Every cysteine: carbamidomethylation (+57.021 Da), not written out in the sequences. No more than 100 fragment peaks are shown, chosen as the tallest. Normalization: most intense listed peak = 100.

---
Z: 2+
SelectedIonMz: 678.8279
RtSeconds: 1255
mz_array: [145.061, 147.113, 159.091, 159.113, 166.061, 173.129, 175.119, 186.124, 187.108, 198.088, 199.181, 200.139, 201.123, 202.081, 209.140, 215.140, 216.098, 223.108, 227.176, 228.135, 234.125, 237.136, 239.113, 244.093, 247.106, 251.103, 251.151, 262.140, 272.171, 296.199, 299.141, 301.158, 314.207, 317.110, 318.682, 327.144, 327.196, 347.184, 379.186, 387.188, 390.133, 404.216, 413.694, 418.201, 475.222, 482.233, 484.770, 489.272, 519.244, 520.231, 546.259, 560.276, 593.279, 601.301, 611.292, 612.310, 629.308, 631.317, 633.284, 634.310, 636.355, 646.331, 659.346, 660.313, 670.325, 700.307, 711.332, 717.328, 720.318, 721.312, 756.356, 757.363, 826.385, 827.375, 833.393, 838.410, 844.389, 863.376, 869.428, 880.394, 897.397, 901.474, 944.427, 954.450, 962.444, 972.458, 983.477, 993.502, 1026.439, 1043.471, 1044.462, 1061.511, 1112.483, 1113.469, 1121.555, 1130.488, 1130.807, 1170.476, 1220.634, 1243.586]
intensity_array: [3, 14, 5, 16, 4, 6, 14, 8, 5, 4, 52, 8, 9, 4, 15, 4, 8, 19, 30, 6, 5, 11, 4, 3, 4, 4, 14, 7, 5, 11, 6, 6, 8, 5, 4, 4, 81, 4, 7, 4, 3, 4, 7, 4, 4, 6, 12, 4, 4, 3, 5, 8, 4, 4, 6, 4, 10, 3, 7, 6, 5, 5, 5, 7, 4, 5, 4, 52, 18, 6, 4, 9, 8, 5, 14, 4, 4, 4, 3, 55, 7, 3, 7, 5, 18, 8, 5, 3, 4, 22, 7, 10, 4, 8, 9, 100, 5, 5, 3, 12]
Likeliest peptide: ILSYYGNQNER
Chance of being right: 90%
PTMs: none | Calculated monoisotopic mass: 1355.6470 Da | Explained intensity: 40% | Observed mass: 1355.641 Da | Residues the ladder does not order: N9-E10
Assignments: 1130.488 -> y9 | 880.394 -> y7 | 199.181 -> a2 | 717.328 -> y6 | 227.176 -> b2 | 1043.471 -> y8 | 175.119 -> y1 | 1243.586 -> y10 | 296.199 -> b3-H2O | 314.207 -> b3 | 1113.469 -> y9-NH3 | 660.313 -> y5 | 546.259 -> y4 | 700.307 -> y6-NH3 | 670.325 -> precursor-NH3++ | 1112.483 -> y9-H2O | 1026.439 -> y8-NH3 | 418.201 -> y3 | 863.376 -> y7-NH3
Another precursor seems to contribute: IHSGSFQSQVELSNDQEK (3+, m/z 678.33): 147.113 -> y1 | 251.151 -> b2 | 404.216 -> y3 | 482.233 -> b5 | 519.244 -> y4 | 629.308 -> b6 | 633.284 -> y5 | 720.318 -> y6 | 757.363 -> b7 | 962.444 -> y8 | 972.458 -> b9 | 1061.511 -> y9

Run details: The sample: organism: Plasmodium falciparum; strain: NF54; extract: streptavidin pull-down of biotinylated proteins; method: nanoLC-MS/MS Orbitrap Exploris 480 DDA positive mode. Digestion: trypsin. Note that fragmentation was by HCD.